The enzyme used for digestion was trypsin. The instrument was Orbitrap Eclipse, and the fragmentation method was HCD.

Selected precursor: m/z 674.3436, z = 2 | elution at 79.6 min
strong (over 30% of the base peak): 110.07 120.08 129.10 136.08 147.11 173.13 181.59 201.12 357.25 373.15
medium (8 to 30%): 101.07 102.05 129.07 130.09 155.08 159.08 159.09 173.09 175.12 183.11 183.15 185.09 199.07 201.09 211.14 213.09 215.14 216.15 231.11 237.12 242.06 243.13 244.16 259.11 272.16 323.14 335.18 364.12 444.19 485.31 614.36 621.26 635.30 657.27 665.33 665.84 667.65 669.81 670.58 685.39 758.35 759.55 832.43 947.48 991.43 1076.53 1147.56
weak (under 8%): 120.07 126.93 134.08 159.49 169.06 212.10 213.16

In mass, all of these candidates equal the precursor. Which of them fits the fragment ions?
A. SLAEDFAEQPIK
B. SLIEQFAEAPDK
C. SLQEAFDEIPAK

A

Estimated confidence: almost certain
Identified fragments: a2 (173.13), Imm-F (120.08), b2 (201.12), y1 (147.11), y3 (357.25), y1-H2O (129.10), y10 (1147.56), y8 (947.48), y1-NH3 (130.09), AE internal (201.09), parent-NH3^2 (665.84), y9 (1076.53), y5 (614.36), b2-H2O (183.11), PI internal (211.14), AE-CO internal (173.09), y6 (685.39), b9 (991.43), Imm-E (102.05), PI-CO internal (183.15), b3 (272.16), parent-H2O^2 (665.33), a3 (244.16), Imm-Q (101.07), y4 (485.31)